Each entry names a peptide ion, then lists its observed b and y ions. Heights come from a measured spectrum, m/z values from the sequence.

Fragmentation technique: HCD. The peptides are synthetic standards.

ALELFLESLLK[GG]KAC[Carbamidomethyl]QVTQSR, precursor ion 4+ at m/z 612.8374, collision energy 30
(175.119; 3) [y1] (185.128; 78) [b2]
(246.132; 2) [y4^2] (262.151; 6) [y2]
(314.171; 29) [b3] (390.210; 32) [y3]
(427.255; 5) [b4] (439.711; 4) [y7^2]
(475.230; 2) [y8^2] (478.261; 4) [y11^3]
(491.257; 31) [y4] (515.956; 5) [y12^3]
(539.277; 25) [y9^2] (544.966; 6) [y13^3]
(574.324; 5) [b5] (587.981; 10) [y14^3]
(590.326; 19) [y5] (620.341; 2) [b15^3]
(625.675; 27) [y15^3] (653.364; 40) [b16^3]
(660.346; 60) [y10^2] (674.698; 47) [y16^3]
(687.408; 2) [b6] (712.393; 33) [y17^3]
(716.888; 63) [y11^2] (718.384; 18) [y6]
(755.407; 43) [y18^3] (773.430; 34) [y12^2]
(793.102; 5) [y19^3] (816.946; 100) [y13^2]
(878.415; 14) [y7] (881.467; 97) [y14^2]
(930.008; 2) [b15^2] (938.009; 69) [y15^2]
(949.452; 14) [y8] (1011.544; 51) [y16^2]
(1068.086; 3) [y17^2] (1077.547; 7) [y9]

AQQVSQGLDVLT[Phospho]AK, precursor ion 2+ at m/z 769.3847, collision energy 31
(147.113; 11) [y1] (200.103; 76) [b2]
(218.150; 12) [y2] (328.162; 100) [b3]
(399.164; 9) [y3] (427.230; 25) [b4]
(512.248; 8) [y4] (514.262; 7) [b5]
(611.316; 11) [y5] (642.321; 4) [b6]
(726.343; 16) [y6] (812.426; 3) [b8]
(839.427; 10) [y7] (896.449; 47) [y8]
(1026.521; 3) [b10] (1111.539; 62) [y10]
(1210.608; 20) [y11]

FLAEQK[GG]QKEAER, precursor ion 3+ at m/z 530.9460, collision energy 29
(175.119; 5) [y1] (261.160; 25) [b2]
(375.199; 3) [y3] (501.770; 6) [y7^2]
(504.241; 4) [y4] (565.799; 6) [y8^2]
(630.321; 11) [y9^2] (632.336; 3) [y5]
(665.839; 100) [y10^2] (722.381; 23) [y11^2]
(760.395; 6) [y6] (1002.533; 2) [y7]

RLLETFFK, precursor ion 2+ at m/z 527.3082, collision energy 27
(147.113; 48) [y1] (294.181; 46) [y2]
(380.721; 2) [b6^2] (383.277; 2) [b3]
(441.250; 7) [y3] (512.319; 22) [b4]
(542.297; 18) [y4] (613.367; 26) [b5]
(671.340; 3) [y5] (760.435; 100) [b6]
(784.424; 4) [y6] (897.508; 5) [y7]
(907.504; 82) [b7]

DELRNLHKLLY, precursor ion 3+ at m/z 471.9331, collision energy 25
(182.081; 65) [y1] (245.077; 9) [b2]
(295.165; 9) [y2] (337.205; 9) [y5^2]
(439.728; 9) [b7^2] (503.775; 26) [b8^2]
(528.819; 4) [y8^2] (536.344; 13) [y4]
(560.317; 65) [b9^2] (585.361; 35) [y9^2]
(616.859; 100) [b10^2] (628.305; 13) [b5]
(673.403; 13) [y5] (741.389; 9) [b6]
(878.448; 4) [b7]

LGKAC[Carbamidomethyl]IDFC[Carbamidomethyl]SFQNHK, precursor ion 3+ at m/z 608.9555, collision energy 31
(147.113; 50) [y1] (171.113; 12) [b2]
(265.641; 3) [b5^2] (284.172; 24) [y2]
(299.208; 8) [b3] (370.245; 18) [b4]
(379.697; 28) [b7^2] (380.690; 12) [y6^2]
(398.215; 24) [y3] (453.231; 8) [b8^2]
(460.706; 23) [y7^2] (526.273; 23) [y4]
(530.276; 23) [b5] (534.240; 22) [y8^2]
(591.753; 10) [y9^2] (643.360; 16) [b6]
(648.296; 11) [y10^2] (673.342; 42) [y5]
(728.311; 12) [y11^2] (758.387; 56) [b7]
(760.374; 100) [y6] (763.829; 29) [y12^2]
(827.877; 5) [y13^2] (856.388; 21) [y14^2]
(905.455; 22) [b8] (920.404; 53) [y7]
(1067.473; 17) [y8] (1152.518; 3) [b10]
(1182.500; 19) [y9] (1295.584; 6) [y10]

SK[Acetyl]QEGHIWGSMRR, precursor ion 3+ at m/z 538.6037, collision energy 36
(175.119; 47) [y1] (258.145; 47) [b2]
(303.661; 4) [y5^2] (396.700; 9) [y6^2]
(453.242; 13) [y7^2] (521.772; 15) [y8^2]
(533.259; 4) [b9^2] (550.283; 64) [y9^2]
(606.314; 21) [y5] (614.804; 68) [y10^2]
(678.833; 100) [y11^2] (763.886; 5) [y12^2]
(792.393; 20) [y6] (905.477; 5) [y7]

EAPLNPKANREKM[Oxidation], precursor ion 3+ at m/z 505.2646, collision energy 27
(166.053; 4) [y1] (201.087; 7) [b2]
(382.690; 1) [y6^2] (446.737; 3) [y7^2]
(495.263; 51) [y8^2] (552.285; 31) [y9^2]
(608.827; 19) [y10^2] (657.353; 100) [y11^2]
(674.870; 3) [b12^2] (692.872; 3) [y12^2]
(764.372; 4) [y6] (989.520; 3) [y8]

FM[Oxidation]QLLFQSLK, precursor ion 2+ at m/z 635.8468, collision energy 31
(147.113; 21) [y1] (260.197; 8) [y2]
(295.111; 43) [b2] (347.229; 20) [y3]
(423.170; 24) [b3] (475.287; 18) [y4]
(536.254; 13) [b4] (562.313; 12) [y9^2]
(622.356; 55) [y5] (649.338; 6) [b5]
(735.440; 61) [y6] (848.524; 48) [y7]
(976.583; 100) [y8] (1123.618; 2) [y9]

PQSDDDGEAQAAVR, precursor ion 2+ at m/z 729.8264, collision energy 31
(175.119; 10) [y1] (226.119; 57) [b2]
(274.187; 5) [y2] (313.151; 14) [b3]
(345.224; 8) [y3] (416.262; 12) [y4]
(428.178; 8) [b4] (543.205; 9) [b5]
(544.320; 8) [y5] (615.357; 23) [y6]
(658.231; 8) [b6] (681.300; 6) [y13^2]
(744.400; 5) [y7] (801.421; 42) [y8]
(844.296; 2) [b8] (916.448; 28) [y9]
(1031.475; 22) [y10] (1146.502; 21) [y11]
(1233.534; 100) [y12] (1361.593; 8) [y13]

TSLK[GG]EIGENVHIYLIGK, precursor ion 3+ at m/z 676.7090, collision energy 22
(147.113; 8) [y1] (189.087; 11) [b2]
(204.134; 15) [y2] (317.218; 5) [y3]
(422.258; 16) [y7^2] (528.814; 14) [y9^2]
(544.309; 30) [b4] (593.335; 11) [y10^2]
(621.846; 62) [y11^2] (661.839; 15) [b11^2]
(673.352; 16) [b5] (678.388; 45) [y12^2]
(706.450; 9) [y6] (718.381; 7) [b12^2]
(742.909; 100) [y13^2] (786.436; 22) [b6]
(843.509; 18) [y7] (856.454; 16) [b14^2]
(863.978; 78) [y14^2] (912.996; 18) [b15^2]
(920.520; 42) [y15^2] (941.507; 9) [b16^2]
(964.036; 9) [y16^2] (972.500; 5) [b8]